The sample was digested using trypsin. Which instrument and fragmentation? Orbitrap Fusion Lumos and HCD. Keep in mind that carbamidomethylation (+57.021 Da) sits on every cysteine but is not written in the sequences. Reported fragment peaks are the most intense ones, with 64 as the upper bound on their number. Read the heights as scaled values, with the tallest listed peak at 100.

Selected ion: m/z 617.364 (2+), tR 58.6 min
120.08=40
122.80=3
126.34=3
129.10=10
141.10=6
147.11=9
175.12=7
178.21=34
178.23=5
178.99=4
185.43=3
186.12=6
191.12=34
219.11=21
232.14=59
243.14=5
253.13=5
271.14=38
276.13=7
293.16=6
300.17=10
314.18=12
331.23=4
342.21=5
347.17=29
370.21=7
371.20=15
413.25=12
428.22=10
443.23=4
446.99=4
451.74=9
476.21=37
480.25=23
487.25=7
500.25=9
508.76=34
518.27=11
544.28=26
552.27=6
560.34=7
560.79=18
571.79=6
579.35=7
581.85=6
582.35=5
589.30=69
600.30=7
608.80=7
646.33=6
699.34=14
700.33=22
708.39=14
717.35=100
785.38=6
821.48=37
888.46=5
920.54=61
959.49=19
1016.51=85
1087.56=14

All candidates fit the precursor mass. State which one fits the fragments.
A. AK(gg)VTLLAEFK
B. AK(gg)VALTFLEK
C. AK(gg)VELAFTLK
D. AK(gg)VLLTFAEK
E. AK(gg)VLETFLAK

Answer E: AK(gg)VLETFLAK. Per candidate, the matched b and y ions number 6 for A, 6 for B, 7 for C, 7 for D and 9 for E.

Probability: 0.99
Peaks accounted for:
120.08  imm(F)
129.10  y1-H2O
147.11  y1
314.18  b2
331.23  y3
413.25  b3
579.35  y5
581.85  y9²⁺
708.39  y6
821.48  y7
920.54  y8